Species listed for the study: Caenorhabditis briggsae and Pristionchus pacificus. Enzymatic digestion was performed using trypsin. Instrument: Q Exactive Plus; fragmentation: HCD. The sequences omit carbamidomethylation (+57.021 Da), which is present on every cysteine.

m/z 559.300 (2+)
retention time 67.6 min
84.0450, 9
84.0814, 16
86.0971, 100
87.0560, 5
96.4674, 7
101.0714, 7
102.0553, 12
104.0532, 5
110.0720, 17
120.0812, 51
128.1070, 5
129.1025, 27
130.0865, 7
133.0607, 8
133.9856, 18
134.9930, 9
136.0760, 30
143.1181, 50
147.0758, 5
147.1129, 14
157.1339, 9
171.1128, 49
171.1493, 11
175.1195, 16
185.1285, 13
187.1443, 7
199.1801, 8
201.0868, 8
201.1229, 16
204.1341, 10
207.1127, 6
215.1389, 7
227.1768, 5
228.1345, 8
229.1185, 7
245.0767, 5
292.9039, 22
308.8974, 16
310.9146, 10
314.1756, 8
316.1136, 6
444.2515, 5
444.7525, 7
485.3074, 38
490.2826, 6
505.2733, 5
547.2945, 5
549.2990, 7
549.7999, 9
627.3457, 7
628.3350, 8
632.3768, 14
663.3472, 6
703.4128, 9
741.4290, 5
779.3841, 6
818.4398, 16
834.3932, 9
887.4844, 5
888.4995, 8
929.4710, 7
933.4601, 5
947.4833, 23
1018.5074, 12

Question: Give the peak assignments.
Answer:
  84.0450 Imm-E-H2O
  84.0814 Imm-K-NH3
  86.0971 Imm-L/I
  102.0553 Imm-E
  120.0812 Imm-F
  129.1025 y1-H2O
  130.0865 y1-NH3
  143.1181 a2
  147.1129 y1
  157.1339 internal-AL-CO
  171.1128 b2
  185.1285 internal-AL
  201.0868 internal-AE
  204.1341 y2
  245.0767 internal-ED
  316.1136 internal-AED
  485.3074 y5
  632.3768 y6
  703.4128 y7
  818.4398 y8
  929.4710 y9-H2O
  947.4833 y9

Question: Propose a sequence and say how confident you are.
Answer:
1. VAEDAFPALGK [0.99]

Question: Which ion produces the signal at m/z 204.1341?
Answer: At m/z 204.1341 the ion is y2, which denotes the last 2 residues (GK), charge 1+.

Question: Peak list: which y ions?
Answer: y1, y2, y5, y6, y7, y8 and y9.

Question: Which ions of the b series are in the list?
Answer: b2.

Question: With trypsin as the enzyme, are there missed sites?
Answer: No, none.